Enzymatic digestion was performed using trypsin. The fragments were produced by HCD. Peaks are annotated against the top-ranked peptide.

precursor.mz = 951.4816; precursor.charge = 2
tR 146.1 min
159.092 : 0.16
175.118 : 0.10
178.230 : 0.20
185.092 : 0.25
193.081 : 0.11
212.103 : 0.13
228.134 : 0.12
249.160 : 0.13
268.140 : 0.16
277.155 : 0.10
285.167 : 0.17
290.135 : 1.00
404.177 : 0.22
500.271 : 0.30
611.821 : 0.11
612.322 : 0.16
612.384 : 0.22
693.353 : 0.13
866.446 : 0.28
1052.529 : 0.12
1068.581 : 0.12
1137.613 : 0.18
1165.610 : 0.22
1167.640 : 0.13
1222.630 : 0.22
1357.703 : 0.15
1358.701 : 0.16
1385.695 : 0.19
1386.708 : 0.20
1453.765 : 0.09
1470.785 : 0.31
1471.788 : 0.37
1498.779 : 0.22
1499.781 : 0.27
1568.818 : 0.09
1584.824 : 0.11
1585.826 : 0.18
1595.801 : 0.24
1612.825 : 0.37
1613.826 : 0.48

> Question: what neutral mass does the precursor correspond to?
The neutral mass is 1900.949 Da, from (m/z − 1.00728) × 2.

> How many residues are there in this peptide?
Residues: 17.

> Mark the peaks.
{"Imm-W": 159.092, "PS internal": 185.092, "y2": 193.081, "NP internal": 212.103, "IN internal": 228.134, "YI-CO internal": 249.160, "b2-NH3": 268.140, "YI internal": 277.155, "b2": 285.167, "y3": 290.135, "y4": 404.177, "b11(2+)": 611.821, "b11(2+) 13C": 612.322, "b12(2+)": 693.353, "b8": 866.446, "b9": 1052.529, "a10": 1137.613, "b10": 1165.610, "b11": 1222.630, "a12": 1357.703, "a12 13C": 1358.701, "b12": 1385.695, "b12 13C": 1386.708, "a13": 1470.785, "a13 13C": 1471.788, "b13": 1498.779, "b13 13C": 1499.781, "a14": 1584.824, "a14 13C": 1585.826, "b14-NH3": 1595.801, "b14": 1612.825, "b14 13C": 1613.826}

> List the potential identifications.
QRPGQGLEWIGYINPSS
Conf.: 99%

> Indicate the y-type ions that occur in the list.
y2, y3 and y4.

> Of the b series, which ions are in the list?
b2, b8, b9, b10, b11, b12, b13 and b14.

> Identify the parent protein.
Anti-dectin-1 15E2 heavy chain (A0A097PUH2), residues 58 to 74; it is shared, with other genes numbering 12.

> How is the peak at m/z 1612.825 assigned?
The signal at m/z 1612.825 corresponds to b14, namely the first 14 residues (QRPGQGLEWIGYIN), charge 1+.